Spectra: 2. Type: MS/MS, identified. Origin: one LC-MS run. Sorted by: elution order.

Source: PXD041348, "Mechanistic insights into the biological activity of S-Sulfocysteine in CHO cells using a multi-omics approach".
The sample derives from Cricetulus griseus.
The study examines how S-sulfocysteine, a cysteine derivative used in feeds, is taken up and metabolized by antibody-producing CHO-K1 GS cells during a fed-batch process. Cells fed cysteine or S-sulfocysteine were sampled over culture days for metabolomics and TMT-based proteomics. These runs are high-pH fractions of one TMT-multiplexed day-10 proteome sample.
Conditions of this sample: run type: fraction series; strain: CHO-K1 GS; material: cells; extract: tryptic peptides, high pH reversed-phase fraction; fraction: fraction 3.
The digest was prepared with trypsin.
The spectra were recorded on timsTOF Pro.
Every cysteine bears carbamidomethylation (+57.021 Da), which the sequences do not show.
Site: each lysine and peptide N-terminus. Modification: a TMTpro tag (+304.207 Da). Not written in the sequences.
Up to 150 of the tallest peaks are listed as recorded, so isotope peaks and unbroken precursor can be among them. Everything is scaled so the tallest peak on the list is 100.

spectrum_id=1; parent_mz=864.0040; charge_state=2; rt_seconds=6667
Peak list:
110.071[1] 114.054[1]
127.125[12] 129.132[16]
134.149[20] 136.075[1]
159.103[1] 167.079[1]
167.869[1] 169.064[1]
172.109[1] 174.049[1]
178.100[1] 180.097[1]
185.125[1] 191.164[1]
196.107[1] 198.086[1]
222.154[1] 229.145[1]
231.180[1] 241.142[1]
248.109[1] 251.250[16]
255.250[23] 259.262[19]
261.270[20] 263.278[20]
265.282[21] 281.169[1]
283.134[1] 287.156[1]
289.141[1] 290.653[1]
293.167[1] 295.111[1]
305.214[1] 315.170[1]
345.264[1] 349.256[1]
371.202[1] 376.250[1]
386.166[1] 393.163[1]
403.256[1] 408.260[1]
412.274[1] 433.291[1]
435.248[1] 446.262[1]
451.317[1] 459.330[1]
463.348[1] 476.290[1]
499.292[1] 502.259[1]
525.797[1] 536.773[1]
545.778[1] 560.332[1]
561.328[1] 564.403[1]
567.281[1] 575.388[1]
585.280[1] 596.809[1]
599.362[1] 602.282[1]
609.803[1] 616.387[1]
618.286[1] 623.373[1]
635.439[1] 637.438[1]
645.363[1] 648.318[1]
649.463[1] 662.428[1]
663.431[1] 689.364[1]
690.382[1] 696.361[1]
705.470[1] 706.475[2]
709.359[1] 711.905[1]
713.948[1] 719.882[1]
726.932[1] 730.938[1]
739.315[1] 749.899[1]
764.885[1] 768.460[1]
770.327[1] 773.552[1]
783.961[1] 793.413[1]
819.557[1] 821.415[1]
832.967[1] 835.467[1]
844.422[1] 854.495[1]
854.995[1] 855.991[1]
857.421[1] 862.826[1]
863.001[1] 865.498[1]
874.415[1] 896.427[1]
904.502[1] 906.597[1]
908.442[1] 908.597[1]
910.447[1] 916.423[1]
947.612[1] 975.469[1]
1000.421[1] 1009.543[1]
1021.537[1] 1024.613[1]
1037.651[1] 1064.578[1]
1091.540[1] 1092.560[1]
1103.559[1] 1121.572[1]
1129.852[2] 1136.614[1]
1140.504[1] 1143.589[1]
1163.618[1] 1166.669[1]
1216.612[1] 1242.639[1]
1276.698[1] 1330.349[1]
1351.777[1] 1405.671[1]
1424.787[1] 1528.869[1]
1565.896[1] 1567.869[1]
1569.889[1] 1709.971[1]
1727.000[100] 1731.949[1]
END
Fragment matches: 127.125 (reporter); 129.132 (reporter); 134.149 (reporter); 305.214 (intact tag); 376.250 (b1); 451.317 (y1); 561.328 (b3); 564.403 (y2); 635.439 (y3); 690.382 (b4); 706.475 (y4); 819.557 (y5); 821.415 (b5); 854.995 (precursor-H2O++); 906.597 (y6); 908.442 (b6); 1021.537 (b7); 1037.651 (y7); 1064.578 (a8); 1092.560 (b8); 1163.618 (b9); 1166.669 (y8); 1276.698 (b10); 1351.777 (y10); 1727.000 (precursor)
First choice: AGQEMSLAALK (high, 90%)
Modifications: only the fixed ones
Order not shown by the fragments: G2-Q3

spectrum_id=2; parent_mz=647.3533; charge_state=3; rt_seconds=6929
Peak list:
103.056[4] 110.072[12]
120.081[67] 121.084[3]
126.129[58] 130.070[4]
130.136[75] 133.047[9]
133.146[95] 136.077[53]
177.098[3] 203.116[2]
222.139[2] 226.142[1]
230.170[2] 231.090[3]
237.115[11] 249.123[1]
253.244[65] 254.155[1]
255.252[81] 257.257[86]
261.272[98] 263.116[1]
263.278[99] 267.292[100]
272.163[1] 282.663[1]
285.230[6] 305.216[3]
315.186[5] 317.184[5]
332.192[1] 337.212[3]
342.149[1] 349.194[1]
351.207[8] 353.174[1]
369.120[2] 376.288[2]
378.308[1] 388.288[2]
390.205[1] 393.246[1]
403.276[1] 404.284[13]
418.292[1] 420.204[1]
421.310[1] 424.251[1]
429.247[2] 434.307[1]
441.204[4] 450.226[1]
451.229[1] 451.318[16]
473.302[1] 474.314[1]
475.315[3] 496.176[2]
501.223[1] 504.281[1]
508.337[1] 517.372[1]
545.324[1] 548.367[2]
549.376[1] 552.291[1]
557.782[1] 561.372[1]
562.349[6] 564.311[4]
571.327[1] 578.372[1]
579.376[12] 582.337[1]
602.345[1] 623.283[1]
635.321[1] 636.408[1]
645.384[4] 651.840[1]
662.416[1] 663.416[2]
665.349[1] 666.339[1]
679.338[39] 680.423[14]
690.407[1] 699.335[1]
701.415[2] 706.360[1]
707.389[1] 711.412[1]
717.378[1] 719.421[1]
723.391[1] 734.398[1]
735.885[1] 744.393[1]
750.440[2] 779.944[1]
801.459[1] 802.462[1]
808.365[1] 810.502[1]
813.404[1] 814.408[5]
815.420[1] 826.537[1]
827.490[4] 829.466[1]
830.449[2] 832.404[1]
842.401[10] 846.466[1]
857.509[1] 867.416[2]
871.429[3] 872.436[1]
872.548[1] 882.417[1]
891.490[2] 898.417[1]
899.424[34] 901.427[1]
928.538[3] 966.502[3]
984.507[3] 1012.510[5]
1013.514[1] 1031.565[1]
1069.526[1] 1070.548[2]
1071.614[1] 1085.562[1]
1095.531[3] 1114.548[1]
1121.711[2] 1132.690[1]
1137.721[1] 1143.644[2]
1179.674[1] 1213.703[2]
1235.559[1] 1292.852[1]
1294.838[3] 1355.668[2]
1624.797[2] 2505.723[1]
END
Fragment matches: 120.081 (F immonium); 121.084 (F immonium 13C); 126.129 (reporter); 130.136 (reporter); 133.146 (reporter); 136.077 (Y immonium); 376.288 (a1); 404.284 (b1); 451.318 (y1); 562.349 (y2-NH3); 564.311 (b2); 579.376 (y2); 662.416 (y3-H2O); 679.338 (b3); 680.423 (y3); 814.408 (a4); 827.490 (y4); 842.401 (b4); 871.429 (a5); 872.436 (a5 13C); 899.424 (b5); 928.538 (y5); 984.507 (a6); 1012.510 (b6); 1013.514 (b6 13C)
First choice: VCDYGLTFTQK (very high, 99%)
Modifications: only the fixed ones
Order not shown by the fragments: none